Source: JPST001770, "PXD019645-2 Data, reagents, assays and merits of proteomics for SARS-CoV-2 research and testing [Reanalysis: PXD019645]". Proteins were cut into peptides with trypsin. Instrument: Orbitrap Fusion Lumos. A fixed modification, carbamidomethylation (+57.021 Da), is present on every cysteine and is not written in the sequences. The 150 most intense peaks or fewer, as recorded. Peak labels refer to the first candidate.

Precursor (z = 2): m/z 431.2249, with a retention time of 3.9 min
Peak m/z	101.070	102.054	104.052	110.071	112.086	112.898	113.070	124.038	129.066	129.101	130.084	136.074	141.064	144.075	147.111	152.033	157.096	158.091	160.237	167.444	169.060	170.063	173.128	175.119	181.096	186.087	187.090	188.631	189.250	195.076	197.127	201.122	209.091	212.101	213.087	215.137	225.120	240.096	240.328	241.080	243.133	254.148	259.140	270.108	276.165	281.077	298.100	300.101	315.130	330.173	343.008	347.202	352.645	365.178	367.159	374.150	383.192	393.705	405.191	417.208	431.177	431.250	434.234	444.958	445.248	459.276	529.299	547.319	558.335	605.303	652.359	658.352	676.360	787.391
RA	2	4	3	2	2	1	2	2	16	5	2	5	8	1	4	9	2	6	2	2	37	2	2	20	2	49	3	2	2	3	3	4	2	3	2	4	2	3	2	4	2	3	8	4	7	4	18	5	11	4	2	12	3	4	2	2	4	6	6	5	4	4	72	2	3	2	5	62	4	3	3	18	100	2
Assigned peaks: [(101.070, "imm(Q)"), (102.054, "imm(E)"), (112.086, "imm(R-NH3)"), (158.091, "a2"), (169.060, "b2-NH3"), (170.063, "b2-NH3 isotope"), (173.128, "internal-LS-CO"), (175.119, "y1"), (186.087, "b2"), (187.090, "b2 isotope"), (201.122, "internal-LS"), (215.137, "internal-EL-CO"), (243.133, "internal-EL"), (259.140, "y2-NH3"), (276.165, "y2"), (298.100, "b3-NH3"), (315.130, "b3"), (330.173, "y3-NH3"), (347.202, "y3"), (393.705, "y7-H2O^2"), (417.208, "y4-NH3"), (434.234, "y4"), (547.319, "y5"), (658.352, "y6-H2O"), (676.360, "y6"), (787.391, "y7-NH3")]
Ranked matches:
  GQELSATR	0.99
Mods: none; Molecular formula: C34H60N12O14; Error: +0.1 ppm; Share of listed intensity explained: 74%; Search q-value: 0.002; Observed mass: 860.435 Da